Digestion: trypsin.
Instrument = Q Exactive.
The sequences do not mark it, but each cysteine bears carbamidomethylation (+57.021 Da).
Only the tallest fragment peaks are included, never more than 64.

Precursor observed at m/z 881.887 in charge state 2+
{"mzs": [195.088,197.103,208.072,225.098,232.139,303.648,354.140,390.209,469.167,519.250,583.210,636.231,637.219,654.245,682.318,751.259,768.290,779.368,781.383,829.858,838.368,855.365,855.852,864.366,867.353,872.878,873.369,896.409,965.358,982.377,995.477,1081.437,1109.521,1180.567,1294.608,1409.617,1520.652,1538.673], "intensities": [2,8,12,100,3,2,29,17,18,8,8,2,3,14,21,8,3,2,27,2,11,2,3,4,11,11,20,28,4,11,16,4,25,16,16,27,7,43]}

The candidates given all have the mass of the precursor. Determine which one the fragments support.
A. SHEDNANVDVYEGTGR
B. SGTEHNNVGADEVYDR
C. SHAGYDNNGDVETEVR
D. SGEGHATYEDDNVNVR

A = SHEDNANVDVYEGTGR. The counts of b and y ions that match are 21 for A, 1 for B, 3 for C and 1 for D.

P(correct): 0.99
Marked peaks: {"225.098": "b2", "1538.673": "y14", "354.140": "b3", "896.409": "y8", "1409.617": "y13", "781.383": "y7", "1109.521": "y10", "682.318": "y6", "873.369": "parent-NH3^2", "469.167": "b4", "390.209": "y4", "1294.608": "y12", "995.477": "y9", "1180.567": "y11", "654.245": "b6", "838.368": "y15^2", "867.353": "b8", "872.878": "parent-H2O^2", "982.377": "b9", "197.103": "a2", "583.210": "b5", "519.250": "y5", "751.259": "b7-NH3", "1520.652": "y14-H2O", "965.358": "b9-NH3", "768.290": "b7", "637.219": "b6-NH3", "232.139": "y2", "829.858": "y15-NH3^2", "636.231": "b6-H2O"}